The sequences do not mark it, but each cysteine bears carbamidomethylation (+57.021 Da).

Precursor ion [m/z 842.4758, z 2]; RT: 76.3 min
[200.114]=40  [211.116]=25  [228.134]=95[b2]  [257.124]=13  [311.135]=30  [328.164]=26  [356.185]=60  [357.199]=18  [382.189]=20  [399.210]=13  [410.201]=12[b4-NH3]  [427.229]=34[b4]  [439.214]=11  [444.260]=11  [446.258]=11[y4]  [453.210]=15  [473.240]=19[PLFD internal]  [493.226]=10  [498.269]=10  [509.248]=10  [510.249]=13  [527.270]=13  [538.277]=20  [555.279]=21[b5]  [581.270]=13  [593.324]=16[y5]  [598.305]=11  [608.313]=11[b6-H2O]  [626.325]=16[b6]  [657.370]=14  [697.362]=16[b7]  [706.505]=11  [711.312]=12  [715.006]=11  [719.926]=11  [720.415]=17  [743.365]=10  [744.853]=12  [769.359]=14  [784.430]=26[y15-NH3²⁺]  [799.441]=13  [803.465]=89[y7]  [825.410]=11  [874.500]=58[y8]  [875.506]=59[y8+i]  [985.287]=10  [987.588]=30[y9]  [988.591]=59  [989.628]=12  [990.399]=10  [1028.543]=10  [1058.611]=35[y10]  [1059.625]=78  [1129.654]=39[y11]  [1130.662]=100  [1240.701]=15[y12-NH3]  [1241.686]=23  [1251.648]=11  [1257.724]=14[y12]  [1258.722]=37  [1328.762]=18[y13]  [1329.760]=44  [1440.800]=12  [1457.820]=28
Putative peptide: VQQAQAALAPLFDLAK
How sure: 0.99
PTMs: none | Formula: C77H126N20O22 | Explained intensity: 40% | Bond coverage: 10 of 15 | From protein: GYF domain-containing protein (TGME49_315700, A0A125YLC1) | Position in protein: 789-804 | Taxon: Toxoplasma gondii

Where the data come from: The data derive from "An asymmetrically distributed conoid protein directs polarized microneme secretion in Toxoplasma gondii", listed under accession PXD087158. Source organism: Toxoplasma gondii ME49. Recorded for this sample: extract: streptavidin enrichment of biotinylated proteins, in-gel tryptic digest. The proteins were cleaved with trypsin.